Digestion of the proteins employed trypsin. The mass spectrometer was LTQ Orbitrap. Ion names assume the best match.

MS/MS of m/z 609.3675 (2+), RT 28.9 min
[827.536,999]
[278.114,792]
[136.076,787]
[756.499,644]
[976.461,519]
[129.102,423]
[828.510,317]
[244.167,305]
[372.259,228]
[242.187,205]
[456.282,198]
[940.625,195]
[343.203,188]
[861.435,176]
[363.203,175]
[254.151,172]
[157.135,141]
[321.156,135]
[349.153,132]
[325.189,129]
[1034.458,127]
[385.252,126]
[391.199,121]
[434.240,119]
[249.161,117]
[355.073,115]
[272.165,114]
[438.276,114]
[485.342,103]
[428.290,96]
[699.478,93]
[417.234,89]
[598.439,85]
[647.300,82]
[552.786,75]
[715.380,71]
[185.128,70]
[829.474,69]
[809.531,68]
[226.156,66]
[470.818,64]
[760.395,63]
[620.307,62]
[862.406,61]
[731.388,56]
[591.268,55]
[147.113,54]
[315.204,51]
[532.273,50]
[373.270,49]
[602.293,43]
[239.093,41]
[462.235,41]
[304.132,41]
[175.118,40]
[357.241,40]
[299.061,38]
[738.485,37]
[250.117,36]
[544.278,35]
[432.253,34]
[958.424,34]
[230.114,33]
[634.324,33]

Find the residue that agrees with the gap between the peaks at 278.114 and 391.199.
Gap: 113.085 | Match: leucine or isoleucine (L/I) | Residue mass: 113.084

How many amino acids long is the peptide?
12 amino acid residues.

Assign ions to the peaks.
{"y1 +K": 147.11, "y2 +P": 244.17, "y3 +K": 372.26, "y4 +I": 485.34, "y6 +TI": 699.48, "y7 +G": 756.50, "y8 +A": 827.54, "y9 +I": 940.63, "y9++": 470.82, "b3 +GGY": 278.11, "b4 +I": 391.20, "b5 +A": 462.24, "b7 +GT": 620.31, "y1-H2O": 129.10, "y2-H2O": 226.16, "y7-H2O": 738.49, "y8-H2O": 809.53, "b7-H2O": 602.29, "b8-H2O": 715.38, "a3": 250.12, "a4": 363.20, "a5": 434.24, "int. IA-CO": 157.14, "int. IA": 185.13, "int. AGT": 230.11, "int. IK": 242.19, "imm(Y)": 136.08}

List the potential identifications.
1. GGYIAGTIIKPK (prob. 0.99)